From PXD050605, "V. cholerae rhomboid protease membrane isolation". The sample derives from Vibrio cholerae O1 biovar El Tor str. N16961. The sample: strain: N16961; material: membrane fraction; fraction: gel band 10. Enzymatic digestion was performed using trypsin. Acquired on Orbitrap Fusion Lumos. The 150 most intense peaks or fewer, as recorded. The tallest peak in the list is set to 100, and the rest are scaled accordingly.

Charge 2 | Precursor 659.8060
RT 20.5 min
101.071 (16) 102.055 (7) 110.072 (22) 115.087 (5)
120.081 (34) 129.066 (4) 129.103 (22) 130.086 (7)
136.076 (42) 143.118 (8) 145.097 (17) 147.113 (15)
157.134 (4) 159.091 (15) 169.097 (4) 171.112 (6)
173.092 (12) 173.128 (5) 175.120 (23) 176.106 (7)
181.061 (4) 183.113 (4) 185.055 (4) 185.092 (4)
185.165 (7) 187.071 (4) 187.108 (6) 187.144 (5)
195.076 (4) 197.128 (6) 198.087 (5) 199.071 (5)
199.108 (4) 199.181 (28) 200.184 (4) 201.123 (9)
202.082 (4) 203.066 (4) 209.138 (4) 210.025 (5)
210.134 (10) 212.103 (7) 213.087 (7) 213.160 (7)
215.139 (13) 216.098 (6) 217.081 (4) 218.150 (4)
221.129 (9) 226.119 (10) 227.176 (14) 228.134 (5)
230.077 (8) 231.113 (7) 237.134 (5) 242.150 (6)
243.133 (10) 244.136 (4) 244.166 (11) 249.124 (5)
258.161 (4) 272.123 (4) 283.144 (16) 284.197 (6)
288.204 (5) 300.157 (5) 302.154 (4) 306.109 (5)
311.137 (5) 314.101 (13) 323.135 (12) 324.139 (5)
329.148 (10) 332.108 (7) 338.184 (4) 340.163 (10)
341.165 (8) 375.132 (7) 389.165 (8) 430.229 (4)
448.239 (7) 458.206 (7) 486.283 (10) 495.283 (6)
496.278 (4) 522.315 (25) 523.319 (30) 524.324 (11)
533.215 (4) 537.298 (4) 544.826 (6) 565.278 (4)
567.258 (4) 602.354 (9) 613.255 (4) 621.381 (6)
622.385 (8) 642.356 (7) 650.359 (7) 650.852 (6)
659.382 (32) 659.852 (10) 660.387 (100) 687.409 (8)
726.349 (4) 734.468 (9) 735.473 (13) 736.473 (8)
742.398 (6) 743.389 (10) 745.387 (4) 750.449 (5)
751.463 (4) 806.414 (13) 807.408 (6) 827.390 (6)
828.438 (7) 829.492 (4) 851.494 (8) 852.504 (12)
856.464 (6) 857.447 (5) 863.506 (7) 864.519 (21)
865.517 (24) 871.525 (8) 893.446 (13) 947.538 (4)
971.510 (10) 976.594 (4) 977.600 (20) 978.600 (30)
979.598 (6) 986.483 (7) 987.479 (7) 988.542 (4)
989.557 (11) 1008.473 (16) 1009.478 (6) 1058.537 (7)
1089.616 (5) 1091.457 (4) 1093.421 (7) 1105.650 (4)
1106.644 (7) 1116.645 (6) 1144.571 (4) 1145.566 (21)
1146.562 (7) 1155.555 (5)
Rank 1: YFDSPNFSVSR
Probability: 0.99
Theoretical neutral mass: 1317.5990 Da
Intensity explained: 12%
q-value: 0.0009
Protein's organism: Vibrio cholerae
Order not shown by the fragments: P5-S10
Peak labels: 136.076 is immonium Y | 120.081 is immonium F | 175.120 is y1 | 1008.473 is y9 | 283.144 is a2 | 893.446 is y8 | 806.414 is y7 | 1009.478 is y9 13C | 1155.555 is y10 | 311.137 is b2
Likely co-fragmented peptide: NPQLELVPHLR [z=2] - 212.103 is b2 | 288.204 is y2 | 340.163 is b3 | 522.315 is y4 | 621.381 is y5 | 734.468 is y6 | 863.506 is y7 | 976.594 is y8